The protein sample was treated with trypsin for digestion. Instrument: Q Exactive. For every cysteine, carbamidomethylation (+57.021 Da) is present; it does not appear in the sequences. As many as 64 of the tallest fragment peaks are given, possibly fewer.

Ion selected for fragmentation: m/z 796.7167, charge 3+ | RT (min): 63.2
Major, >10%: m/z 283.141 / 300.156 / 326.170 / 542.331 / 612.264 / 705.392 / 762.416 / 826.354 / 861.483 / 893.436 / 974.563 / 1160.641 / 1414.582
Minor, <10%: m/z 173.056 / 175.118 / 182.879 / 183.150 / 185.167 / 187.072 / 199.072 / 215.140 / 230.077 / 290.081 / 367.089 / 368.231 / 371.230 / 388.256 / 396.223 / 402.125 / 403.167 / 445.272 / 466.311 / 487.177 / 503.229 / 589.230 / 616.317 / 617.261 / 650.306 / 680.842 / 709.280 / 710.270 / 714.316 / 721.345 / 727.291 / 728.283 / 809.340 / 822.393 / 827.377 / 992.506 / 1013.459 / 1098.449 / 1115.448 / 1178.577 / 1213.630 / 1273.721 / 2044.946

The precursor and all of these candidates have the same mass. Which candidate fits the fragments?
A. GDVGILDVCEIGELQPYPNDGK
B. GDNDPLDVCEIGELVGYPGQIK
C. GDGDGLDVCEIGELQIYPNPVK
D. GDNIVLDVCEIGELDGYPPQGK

B = GDNDPLDVCEIGELVGYPGQIK. Matched b and y ions stand at 1 for A, 16 for B, 3 for C and 1 for D.

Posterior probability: 99%
Explained peaks:
- b2, 173.056
- int. GE, 187.072
- int. DN, 230.077
- int. PGQ, 283.141
- int. CE, 290.081
- int. EIG, 300.156
- int. DPL, 326.170
- y3-NH3, 371.230
- y3, 388.256
- int. PGQI, 396.223
- b4, 402.125
- int. CEI, 403.167
- y4, 445.272
- y5, 542.331
- b6, 612.264
- y6, 705.392
- b7-H2O, 709.280
- b7-NH3, 710.270
- int. PLDVCE, 714.316
- b7, 727.291
- y7, 762.416
- b8-NH3, 809.340
- b8, 826.354
- y8, 861.483
- y9, 974.563
- b10, 1115.448
- y11, 1160.641
- y12, 1273.721
- b13, 1414.582